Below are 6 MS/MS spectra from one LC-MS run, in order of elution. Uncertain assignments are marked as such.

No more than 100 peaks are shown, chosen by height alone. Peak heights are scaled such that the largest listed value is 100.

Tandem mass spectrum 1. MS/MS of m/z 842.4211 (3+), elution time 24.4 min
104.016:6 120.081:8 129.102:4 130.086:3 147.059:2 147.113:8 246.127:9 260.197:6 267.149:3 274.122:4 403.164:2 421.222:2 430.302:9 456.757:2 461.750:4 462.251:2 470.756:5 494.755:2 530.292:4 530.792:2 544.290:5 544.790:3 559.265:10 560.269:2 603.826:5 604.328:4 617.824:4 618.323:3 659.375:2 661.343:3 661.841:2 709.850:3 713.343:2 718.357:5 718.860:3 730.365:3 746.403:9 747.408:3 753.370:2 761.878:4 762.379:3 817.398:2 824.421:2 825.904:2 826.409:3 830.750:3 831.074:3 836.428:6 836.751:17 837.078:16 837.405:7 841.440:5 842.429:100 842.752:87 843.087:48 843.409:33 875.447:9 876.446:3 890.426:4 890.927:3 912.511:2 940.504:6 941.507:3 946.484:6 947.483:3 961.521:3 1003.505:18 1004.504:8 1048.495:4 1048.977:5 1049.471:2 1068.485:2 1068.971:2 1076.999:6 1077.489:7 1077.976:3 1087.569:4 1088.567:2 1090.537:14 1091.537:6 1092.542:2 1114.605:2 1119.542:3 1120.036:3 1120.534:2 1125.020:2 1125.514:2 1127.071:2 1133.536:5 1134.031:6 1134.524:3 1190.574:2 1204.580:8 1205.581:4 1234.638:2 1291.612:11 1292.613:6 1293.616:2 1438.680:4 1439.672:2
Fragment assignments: y1 +K = 147.113, y2 +I = 260.197, y4 +GL = 430.302, y6 +ND = 659.375, y7 +S = 746.403, y8 +E = 875.447, y9 +A = 946.484, y10 +G = 1003.505, y11 +S = 1090.537, y12 +N = 1204.580, y13 +S = 1291.612, y14 +F = 1438.680, b2 +C[Propionamide]V = 274.122, b3 +E = 403.164, b4 +R = 559.265, b6 +PG = 713.343, b7^2 +K = 421.222, b8 +V = 940.504, b8^2 = 470.756, b9 +F = 1087.569, b9^2 = 544.290, b10 +F = 1234.638, b10^2 = 617.824, b11^2 +S = 661.343, b12^2 +N = 718.357, b13^2 +S = 761.878, b15^2 +GA = 825.904, b16^2 +E = 890.426, b20^2 = 1076.999, b21^2 +L = 1133.536, y1-H2O = 129.102, y1-NH3 = 130.086, b8-H2O^2 = 461.750, b12-NH3^2 = 709.850, b13-NH3^2 = 753.370, b15-NH3^2 = 817.398, b20-NH3^2 = 1068.485, b21-NH3^2 = 1125.020, a1 = 147.059, a2 = 246.127, a8 = 912.511, p-NH3^3 = 836.751, imm F = 120.081, b8-H2O^2 13C = 462.251, b9^2 13C = 544.790, b4 13C = 560.269, b10^2 13C = 618.323, b11^2 13C = 661.841, b12^2 13C = 718.860, y7 13C = 747.408, b13^2 13C = 762.379, b15^2 13C = 826.409, p-NH3^3 13C = 837.078, y8 13C = 876.446, b16^2 13C = 890.927, b8 13C = 941.507, y9 13C = 947.483, y10 13C = 1004.504, b9 13C = 1088.567, y11 13C = 1091.537, y11 13C2 = 1092.542, b21-NH3^2 13C = 1125.514, b21^2 13C = 1134.031, b21^2 13C2 = 1134.524, y12 13C = 1205.581, y13 13C = 1292.613, y13 13C2 = 1293.616, y14 13C = 1439.672
First choice: C[Propionamide]VERPGKVFFSNSGAESNDGLIK
How sure: likely, 70%
Runners-up: none found

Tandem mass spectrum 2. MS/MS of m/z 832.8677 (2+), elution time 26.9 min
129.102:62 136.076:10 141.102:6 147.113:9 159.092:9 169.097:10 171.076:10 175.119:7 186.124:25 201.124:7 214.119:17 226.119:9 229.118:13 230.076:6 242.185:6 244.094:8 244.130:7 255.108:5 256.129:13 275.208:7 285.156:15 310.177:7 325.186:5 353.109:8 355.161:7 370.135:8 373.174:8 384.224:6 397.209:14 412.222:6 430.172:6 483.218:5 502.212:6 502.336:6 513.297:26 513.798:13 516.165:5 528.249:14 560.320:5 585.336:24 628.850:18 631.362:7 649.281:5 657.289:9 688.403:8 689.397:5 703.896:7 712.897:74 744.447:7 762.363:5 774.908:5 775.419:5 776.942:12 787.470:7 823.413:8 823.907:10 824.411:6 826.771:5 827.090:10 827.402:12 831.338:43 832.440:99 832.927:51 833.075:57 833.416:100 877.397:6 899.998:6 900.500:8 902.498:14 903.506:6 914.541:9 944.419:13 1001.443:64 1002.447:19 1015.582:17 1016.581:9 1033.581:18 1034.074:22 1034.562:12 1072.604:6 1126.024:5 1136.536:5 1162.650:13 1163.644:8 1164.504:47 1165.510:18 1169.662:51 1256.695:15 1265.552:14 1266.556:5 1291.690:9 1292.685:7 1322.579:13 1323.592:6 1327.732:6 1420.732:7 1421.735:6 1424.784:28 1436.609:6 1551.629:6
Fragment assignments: y1 +K = 147.113, y2 +Y = 310.177, y3 +S = 397.209, y4 +M = 528.249, y5 +E = 657.289, y7 +IC[Propionamide] = 944.419, y8 +G = 1001.443, y9 +Y = 1164.504, y10 +T = 1265.552, y11 +G = 1322.579, y12 +N = 1436.609, y13 +D = 1551.629, b2 +ID = 229.118, y1-H2O = 129.102, b5-H2O = 483.218, a2 = 201.124, imm Y = 136.076, y8 13C = 1002.447, y9 13C = 1165.510, y10 13C = 1266.556, y11 13C = 1323.592
First choice: IDNGTYGIC[Propionamide]EMSYK
How sure: likely, 75%
Runners-up: none found

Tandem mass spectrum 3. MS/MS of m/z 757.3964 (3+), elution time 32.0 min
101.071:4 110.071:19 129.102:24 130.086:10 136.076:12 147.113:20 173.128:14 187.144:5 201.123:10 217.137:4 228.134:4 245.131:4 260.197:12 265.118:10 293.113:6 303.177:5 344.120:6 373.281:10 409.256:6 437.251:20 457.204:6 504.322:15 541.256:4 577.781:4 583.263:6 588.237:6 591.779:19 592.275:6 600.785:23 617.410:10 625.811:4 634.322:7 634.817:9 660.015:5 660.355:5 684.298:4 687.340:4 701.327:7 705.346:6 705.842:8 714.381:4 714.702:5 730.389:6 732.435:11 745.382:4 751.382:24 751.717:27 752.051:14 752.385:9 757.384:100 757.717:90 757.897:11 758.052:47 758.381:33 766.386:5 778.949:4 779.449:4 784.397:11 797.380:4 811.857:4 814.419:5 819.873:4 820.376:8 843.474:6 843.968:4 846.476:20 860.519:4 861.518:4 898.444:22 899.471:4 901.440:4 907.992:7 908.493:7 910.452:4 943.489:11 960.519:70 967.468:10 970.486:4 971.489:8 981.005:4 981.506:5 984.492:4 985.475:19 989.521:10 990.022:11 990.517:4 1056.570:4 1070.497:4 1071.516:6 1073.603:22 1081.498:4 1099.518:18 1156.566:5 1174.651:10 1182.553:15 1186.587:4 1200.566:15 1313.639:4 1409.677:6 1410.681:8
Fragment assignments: y1 +K = 147.113, y9 = 1070.497, y12 +PEL = 1409.677, y12^2 = 705.346, b7 = 860.519, y1-H2O = 129.102, y1-NH3 = 130.086, b6-NH3 = 730.389, b7-NH3 = 843.474, b17-H2O^2 = 971.489, p-NH3^3 = 751.382, imm Q = 101.071, imm Y = 136.076, y12^2 13C = 705.842, p-NH3^3 13C = 751.717, p-NH3^3 13C2 = 752.051, p-NH3^3 13C3 = 752.385, b7 13C = 861.518, y12 13C = 1410.681
First choice: KFIMVQLPELTDEKSEAYK via the M+1 peak
How sure: likely, 70%
Runners-up: KFIMVQ[Deamidated]LPELTDEKSEAYK [unlikely, 10%]
A deamidated peptide is hard to tell from a heavier isotope of the unmodified one.

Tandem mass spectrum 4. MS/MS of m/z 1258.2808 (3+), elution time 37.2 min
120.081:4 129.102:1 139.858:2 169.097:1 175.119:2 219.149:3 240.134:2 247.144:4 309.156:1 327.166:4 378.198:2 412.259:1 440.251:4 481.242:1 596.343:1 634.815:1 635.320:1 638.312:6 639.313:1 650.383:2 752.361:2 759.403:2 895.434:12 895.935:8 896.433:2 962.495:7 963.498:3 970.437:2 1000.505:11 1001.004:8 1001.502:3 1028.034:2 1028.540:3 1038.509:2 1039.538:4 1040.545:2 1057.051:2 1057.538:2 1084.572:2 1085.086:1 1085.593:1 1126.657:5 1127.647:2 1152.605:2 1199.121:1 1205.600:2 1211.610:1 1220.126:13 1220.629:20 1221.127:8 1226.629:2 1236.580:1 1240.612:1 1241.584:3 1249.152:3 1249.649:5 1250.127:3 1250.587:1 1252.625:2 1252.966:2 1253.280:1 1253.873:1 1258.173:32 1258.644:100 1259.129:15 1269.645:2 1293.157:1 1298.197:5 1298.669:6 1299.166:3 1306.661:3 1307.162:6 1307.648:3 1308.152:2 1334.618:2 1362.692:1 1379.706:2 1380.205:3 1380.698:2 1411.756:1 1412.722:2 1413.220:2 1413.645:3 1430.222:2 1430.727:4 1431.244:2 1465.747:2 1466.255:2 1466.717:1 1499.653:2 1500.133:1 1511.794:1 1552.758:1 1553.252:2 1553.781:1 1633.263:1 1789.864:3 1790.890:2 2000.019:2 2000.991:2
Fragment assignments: y4 = 378.198, y6 +PY = 638.312, y7 +N = 752.361, y9 +PI = 962.495, y11 +QD = 1205.600, y16 = 1789.864, y16^2 = 895.434, y18 +PI = 2000.019, y18^2 = 1000.505, y19^2 +I = 1057.051, y22^2 +PTQ = 1220.126, y23^2 +V = 1269.645, y25^2 +YG = 1379.706, y26^2 +T = 1430.222, y27^2 +A = 1465.747, y28^2 +C[Propionamide] = 1552.758, b2 +FV = 247.144, b4 +FS = 481.242, b12 = 1334.618, y1-H2O = 129.102, b13-H2O = 1413.645, a2 = 219.149, internal PTQ-H2O = 309.156, internal PTQ = 327.166, internal PTQI = 440.251, imm F = 120.081, y6 13C = 639.313, y16^2 13C = 895.935, y16^2 13C2 = 896.433, y9 13C = 963.498, y18^2 13C = 1001.004, y18^2 13C2 = 1001.502, y22^2 13C = 1220.629, y22^2 13C2 = 1221.127, y25^2 13C = 1380.205, y25^2 13C2 = 1380.698, y26^2 13C = 1430.727, y27^2 13C = 1466.255, y28^2 13C = 1553.252
First choice: FVFSSTC[Propionamide]ATYGVPTQIPIPETEKQDPINPYGSSK
How sure: probable, 90%
Runners-up: none found

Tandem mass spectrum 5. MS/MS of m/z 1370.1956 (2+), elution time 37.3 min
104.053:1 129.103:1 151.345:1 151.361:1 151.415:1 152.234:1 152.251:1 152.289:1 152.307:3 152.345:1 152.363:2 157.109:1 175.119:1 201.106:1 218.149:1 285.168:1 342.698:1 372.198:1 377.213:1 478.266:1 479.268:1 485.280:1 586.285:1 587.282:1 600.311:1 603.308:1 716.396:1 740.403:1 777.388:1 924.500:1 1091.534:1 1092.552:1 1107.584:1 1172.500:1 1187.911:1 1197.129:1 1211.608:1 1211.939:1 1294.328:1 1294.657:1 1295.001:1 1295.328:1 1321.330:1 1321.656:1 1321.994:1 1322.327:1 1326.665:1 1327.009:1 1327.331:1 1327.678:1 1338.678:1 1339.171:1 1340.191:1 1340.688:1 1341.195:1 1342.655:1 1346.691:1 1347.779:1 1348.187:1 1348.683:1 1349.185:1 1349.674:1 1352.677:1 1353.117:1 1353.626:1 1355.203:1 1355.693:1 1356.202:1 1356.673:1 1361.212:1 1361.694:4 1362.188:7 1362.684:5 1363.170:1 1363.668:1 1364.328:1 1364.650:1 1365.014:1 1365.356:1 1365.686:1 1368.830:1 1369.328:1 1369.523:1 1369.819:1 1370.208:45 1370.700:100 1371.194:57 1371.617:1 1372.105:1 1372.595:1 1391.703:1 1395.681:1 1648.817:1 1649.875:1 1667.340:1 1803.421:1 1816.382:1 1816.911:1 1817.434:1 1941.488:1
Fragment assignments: y1 +R = 175.119, y3 +TT = 377.213, y5 +PE = 603.308, y6 +L = 716.396, y9 +FNN = 1091.534, b2 +RQ = 285.168, b3 +S = 372.198, b4 +L = 485.280, b7 +PAS = 740.403, b9 +PS = 924.500, b15 = 1648.817, y1-H2O = 157.109, y5-NH3 = 586.285, p-H2O^2 = 1361.212, p-NH3^2 = 1361.694, p-NH3^2 13C = 1362.188, p-NH3^2 13C2 = 1362.684
First choice: RQSLPASPSPAWIQEFNNLPETTR
How sure: confident, 98%
Runners-up: none found

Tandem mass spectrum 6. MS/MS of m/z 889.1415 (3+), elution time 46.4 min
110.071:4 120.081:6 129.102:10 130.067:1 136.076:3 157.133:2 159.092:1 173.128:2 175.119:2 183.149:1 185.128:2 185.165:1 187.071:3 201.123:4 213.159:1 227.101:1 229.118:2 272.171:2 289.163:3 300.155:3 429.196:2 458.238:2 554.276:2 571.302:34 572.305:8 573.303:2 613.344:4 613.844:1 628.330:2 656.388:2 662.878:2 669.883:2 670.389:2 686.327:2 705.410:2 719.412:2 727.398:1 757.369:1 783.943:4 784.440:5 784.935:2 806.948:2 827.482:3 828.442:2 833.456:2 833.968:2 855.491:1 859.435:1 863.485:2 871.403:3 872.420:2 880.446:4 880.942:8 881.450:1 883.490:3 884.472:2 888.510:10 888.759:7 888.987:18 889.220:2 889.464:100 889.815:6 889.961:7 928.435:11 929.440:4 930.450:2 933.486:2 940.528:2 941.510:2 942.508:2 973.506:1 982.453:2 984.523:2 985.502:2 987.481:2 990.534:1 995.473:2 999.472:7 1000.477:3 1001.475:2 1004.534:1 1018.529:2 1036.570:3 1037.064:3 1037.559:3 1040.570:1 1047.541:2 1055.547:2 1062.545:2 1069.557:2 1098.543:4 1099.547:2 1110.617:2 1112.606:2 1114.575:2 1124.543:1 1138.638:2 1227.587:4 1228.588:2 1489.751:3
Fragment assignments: y1 +R = 175.119, y5 = 571.302, y6 +D = 686.327, y7 +A = 757.369, y8 +N = 871.403, y9 +G = 928.435, y10 +A = 999.472, y11 +V = 1098.543, y12 +E = 1227.587, b2 +DA = 187.071, b3 +L = 300.155, b4 +E = 429.196, b6 +KA = 628.330, b9 +KAL = 940.528, b12^2 +GLD = 613.344, b13^2 +L = 669.883, b14^2 +V = 719.412, b15^2 +E = 783.943, b21^2 = 1047.541, y4-NH3^2 = 229.118, y5-NH3 = 554.276, y10-NH3 = 982.453, y5 13C = 572.305, y5 13C2 = 573.303, b12^2 13C = 613.844, b13^2 13C = 670.389, b15^2 13C = 784.440, b15^2 13C2 = 784.935, y9 13C = 929.440, y9 13C2 = 930.450, y10 13C = 1000.477, y10 13C2 = 1001.475, y11 13C = 1099.547, y12 13C = 1228.588
First choice: DALEKAKALGLDLVEVAGNADPPVCR via the M+1 peak
How sure: confident, 99%
Runners-up: none found

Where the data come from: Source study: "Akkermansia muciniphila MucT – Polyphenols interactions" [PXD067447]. The biological source of the sample is Akkermansia muciniphila ATCC BAA-835. Experimental condition: strain: MucT (ATCC BAA-835); material: cells; medium: basal medium; treatment: vehicle control; time: 21 h. Enzyme used for proteolysis: trypsin. Recorded with HCD fragmentation (instrument: Orbitrap Exploris 480).